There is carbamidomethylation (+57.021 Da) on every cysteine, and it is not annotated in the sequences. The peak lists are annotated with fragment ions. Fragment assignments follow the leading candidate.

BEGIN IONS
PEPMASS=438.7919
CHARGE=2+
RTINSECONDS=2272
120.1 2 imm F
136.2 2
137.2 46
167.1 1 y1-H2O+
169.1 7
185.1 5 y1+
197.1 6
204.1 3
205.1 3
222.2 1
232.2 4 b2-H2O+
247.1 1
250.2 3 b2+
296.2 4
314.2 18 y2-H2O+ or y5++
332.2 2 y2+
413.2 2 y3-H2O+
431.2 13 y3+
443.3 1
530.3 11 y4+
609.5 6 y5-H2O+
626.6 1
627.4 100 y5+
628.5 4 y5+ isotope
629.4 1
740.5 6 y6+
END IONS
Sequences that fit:
- K[Label:13C(6)15N(2)]IPVVFR[Label:13C(6)15N(4)] (prob. 99%)
Theoretical neutral mass: 875.5712 Da | Share of listed intensity explained: 70% | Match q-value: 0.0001 | Taxon: Homo sapiens | Measured neutral mass: 875.569 Da | Stretches of unproven order: none

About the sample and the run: Species sampled: Homo sapiens. Experimental condition: strain: HEK293 Flp-In T-REx; material: whole cell lysate; medium: SILAC DMEM high glucose with 10% dialyzed FBS; time: 72 h after siRNA transfection; silac mix: TRABD siRNA versus non-targeting siRNA. The protease used was trypsin. Instrument and fragmentation method: Orbitrap Ascend, HCD. Low-resolution MS/MS; allow 0.5 m/z on fragment masses.